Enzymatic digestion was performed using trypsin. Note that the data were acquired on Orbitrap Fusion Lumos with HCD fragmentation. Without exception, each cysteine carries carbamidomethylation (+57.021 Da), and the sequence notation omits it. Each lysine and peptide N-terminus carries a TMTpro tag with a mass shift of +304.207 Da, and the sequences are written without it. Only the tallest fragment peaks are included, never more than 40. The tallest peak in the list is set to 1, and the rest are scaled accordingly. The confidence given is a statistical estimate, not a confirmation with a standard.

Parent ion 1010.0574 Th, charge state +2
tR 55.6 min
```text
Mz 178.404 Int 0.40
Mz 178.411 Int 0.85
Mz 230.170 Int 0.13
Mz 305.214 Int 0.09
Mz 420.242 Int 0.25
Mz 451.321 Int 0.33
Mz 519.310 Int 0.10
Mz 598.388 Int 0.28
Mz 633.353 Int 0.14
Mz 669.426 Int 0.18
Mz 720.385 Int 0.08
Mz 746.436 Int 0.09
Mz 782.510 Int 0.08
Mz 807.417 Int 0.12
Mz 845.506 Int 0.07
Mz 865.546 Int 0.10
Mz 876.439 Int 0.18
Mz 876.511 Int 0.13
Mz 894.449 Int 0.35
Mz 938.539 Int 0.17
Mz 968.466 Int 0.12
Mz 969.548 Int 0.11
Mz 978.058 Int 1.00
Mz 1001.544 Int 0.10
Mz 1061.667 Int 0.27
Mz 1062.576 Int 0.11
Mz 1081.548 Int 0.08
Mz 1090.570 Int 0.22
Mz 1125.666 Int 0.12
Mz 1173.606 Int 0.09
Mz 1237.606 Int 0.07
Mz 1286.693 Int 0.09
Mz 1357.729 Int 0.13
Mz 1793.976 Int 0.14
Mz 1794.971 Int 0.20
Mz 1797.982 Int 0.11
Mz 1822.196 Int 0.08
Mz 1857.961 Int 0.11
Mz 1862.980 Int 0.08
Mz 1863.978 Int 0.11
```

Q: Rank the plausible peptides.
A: DVNSSSPVM[Oxidation]LAFK
Confidence: 99%

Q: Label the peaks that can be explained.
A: 978.058 precursor-64(2+) | 894.449 b(6) | 451.321 y(1) | 598.388 y(2) | 1061.667 y(7)-64 | 420.242 b(1) | 1090.570 b(8) | 669.426 y(3) | 876.439 b(6)-18 | 633.353 b(3) | 1357.729 b(11)-64 | 1125.666 y(7) | 807.417 b(5) | 1062.576 a(8) | 519.310 b(2) | 865.546 y(5)-64 | 1001.544 precursor-17(2+) | 1173.606 b(9)-64 | 1286.693 b(10)-64 | 305.214 intact tag | 782.510 y(4) | 720.385 b(4) | 1237.606 b(9)

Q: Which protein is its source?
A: Translin-associated protein X (TSNAX, Q99598), residues 28 to 40.

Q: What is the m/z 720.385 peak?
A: The m/z 720.385 peak is b(4), meaning the first 4 residues (DVNS), charge 1+.

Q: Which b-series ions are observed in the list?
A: b1, b2, b3, b4, b5, b6, b8 and b9.